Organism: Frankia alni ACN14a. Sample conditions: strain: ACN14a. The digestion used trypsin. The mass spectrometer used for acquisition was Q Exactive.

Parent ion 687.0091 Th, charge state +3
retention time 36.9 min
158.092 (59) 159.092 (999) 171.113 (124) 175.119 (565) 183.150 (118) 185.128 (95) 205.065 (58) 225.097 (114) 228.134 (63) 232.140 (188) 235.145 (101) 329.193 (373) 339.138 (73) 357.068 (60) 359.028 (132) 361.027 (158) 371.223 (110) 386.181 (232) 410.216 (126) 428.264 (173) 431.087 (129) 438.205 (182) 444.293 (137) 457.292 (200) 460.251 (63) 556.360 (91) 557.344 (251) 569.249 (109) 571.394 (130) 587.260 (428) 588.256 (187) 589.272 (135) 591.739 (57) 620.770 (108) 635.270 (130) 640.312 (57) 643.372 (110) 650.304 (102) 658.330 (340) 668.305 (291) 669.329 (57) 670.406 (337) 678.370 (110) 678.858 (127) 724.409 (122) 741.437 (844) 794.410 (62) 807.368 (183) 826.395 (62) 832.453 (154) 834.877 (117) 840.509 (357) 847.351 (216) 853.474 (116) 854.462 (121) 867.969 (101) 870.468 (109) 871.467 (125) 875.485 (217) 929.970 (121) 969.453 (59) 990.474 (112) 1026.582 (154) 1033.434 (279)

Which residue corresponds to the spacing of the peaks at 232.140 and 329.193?
A gap of 97.053 fits proline (P), residue mass 97.053.

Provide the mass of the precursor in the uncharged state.
Taking the proton mass 1.00728 off the m/z and then multiplying by 3 gives 2058.005 Da.

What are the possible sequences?
M(+15.99)GSGKGSPEWWVANVKPGR
Probability correct: 0.99
Also possible: none found

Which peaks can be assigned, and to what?
175.119 = y(1), 232.140 = y(2), 329.193 = y(3), 457.292 = y(4), 556.360 = y(5), 670.406 = y(6), 741.437 = y(7), 371.223 = y(7)^2, 840.509 = y(8), 1026.582 = y(9), 205.065 = b(2), 847.351 = b(9), 1033.434 = b(10), 158.092 = y(1)-NH3, 724.409 = y(7)-NH3, 171.113 = internal-VA, 159.092 = imm W